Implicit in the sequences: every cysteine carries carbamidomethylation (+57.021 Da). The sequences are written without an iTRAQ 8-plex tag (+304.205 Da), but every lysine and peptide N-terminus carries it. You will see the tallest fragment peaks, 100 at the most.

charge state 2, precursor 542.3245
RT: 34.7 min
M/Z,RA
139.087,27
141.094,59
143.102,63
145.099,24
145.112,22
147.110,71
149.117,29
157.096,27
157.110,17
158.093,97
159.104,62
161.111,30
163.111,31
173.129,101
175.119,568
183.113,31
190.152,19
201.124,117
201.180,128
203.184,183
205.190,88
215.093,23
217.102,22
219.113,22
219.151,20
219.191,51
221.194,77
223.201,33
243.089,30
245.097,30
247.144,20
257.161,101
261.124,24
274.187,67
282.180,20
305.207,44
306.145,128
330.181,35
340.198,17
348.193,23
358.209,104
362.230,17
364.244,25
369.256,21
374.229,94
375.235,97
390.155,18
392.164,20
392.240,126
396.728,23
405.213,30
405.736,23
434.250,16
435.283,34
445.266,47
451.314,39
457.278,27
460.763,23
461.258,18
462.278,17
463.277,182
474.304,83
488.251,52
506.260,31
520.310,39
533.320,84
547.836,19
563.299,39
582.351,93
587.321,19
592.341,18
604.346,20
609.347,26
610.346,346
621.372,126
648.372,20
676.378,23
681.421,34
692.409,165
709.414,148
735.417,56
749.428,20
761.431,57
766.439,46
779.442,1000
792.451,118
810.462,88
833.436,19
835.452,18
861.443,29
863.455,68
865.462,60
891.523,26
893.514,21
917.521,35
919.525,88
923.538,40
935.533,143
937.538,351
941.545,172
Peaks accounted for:
- y1-H2O, 157.110
- y1-NH3, 158.093
- y1, 175.119
- y2-NH3, 257.161
- y2, 274.187
- internal FVT-H2O, 330.181
- internal FVT, 348.193
- y3-NH3, 358.209
- y3, 375.235
- a2, 435.283
- b2-H2O, 445.266
- y4-NH3, 457.278
- b2, 463.277
- y4, 474.304
- prec-H2O^2, 533.320
- a3, 582.351
- b3-H2O, 592.341
- y5-NH3, 604.346
- b3, 610.346
- y5, 621.372
- a4, 681.421
- y6, 692.409
- b4, 709.414
- b5-H2O, 792.451
- b5, 810.462
- b6-H2O, 891.523
Peptide candidates:
#1 SAFVTVR, very strong, 99%
Modifications: only the fixed ones; Theoretical neutral mass: 1082.6391 Da; Precursor mass error: -4.3 ppm; Bonds covered: 6 of 6; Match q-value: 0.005; Precursor neutral mass: 1082.634 Da; Order taken from the database: none

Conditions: In terms of species, the sample is from Sus scrofa domesticus. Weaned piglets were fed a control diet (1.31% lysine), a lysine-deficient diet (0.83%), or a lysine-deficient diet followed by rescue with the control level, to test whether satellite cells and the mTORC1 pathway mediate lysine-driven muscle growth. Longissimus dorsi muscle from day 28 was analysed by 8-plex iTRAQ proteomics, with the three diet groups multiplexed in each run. Recorded for this sample: run type: fraction series; strain: Duroc x Landrace x Large White crossbred; material: longissimus dorsi skeletal muscle; multiplexed diets: control (1.31% lysine), lysine deficiency (0.83% lysine), lysine rescue, pooled reference; fraction: 8. Digestion: trypsin. Spectra were acquired by HCD fragmentation; the instrument was Orbitrap Fusion.